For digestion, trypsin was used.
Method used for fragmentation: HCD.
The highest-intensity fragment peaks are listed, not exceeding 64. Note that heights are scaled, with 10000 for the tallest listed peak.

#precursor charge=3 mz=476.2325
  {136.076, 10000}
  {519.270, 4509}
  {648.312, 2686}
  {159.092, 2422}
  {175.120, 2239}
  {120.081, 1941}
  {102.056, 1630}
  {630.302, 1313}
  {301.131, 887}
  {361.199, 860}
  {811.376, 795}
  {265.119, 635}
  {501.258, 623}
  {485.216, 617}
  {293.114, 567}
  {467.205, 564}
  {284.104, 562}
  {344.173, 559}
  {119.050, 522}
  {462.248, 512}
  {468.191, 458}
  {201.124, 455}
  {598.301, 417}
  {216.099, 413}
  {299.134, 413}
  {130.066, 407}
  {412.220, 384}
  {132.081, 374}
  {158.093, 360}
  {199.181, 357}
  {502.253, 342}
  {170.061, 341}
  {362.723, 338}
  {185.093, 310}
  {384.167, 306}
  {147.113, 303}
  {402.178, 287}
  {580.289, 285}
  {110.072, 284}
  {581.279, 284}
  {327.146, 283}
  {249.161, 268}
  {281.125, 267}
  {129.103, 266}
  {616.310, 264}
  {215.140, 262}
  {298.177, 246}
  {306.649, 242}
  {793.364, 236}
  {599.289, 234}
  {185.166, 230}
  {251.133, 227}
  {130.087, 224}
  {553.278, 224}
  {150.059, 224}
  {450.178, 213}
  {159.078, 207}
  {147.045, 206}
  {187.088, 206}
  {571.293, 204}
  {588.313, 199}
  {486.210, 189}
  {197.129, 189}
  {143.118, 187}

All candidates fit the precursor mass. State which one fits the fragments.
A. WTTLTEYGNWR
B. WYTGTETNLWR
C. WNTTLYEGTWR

Which one? C, WNTTLYEGTWR. Matched b and y ions: 2 for A, 2 for B and 9 for C.

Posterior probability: 99%
Peak identities:
- immonium E, 102.056
- immonium Y, 136.076
- y1-NH3, 158.093
- GT internal, 159.078
- immonium W, 159.092
- y1, 175.120
- TL-H2O internal, 197.129
- TL internal, 215.140
- NT internal, 216.099
- y4-H2O(2+), 251.133
- YE-CO internal, 265.119
- b2-NH3, 284.104
- YE internal, 293.114
- b2, 301.131
- y2-NH3, 344.173
- y2, 361.199
- b3-H2O, 384.167
- b3, 402.178
- y3, 462.248
- b4-H2O, 485.216
- y4-H2O, 501.258
- y4, 519.270
- a5, 588.313
- b5-H2O, 598.301
- b5-NH3, 599.289
- b5, 616.310
- y5-H2O, 630.302
- y5, 648.312
- y6-H2O, 793.364
- y6, 811.376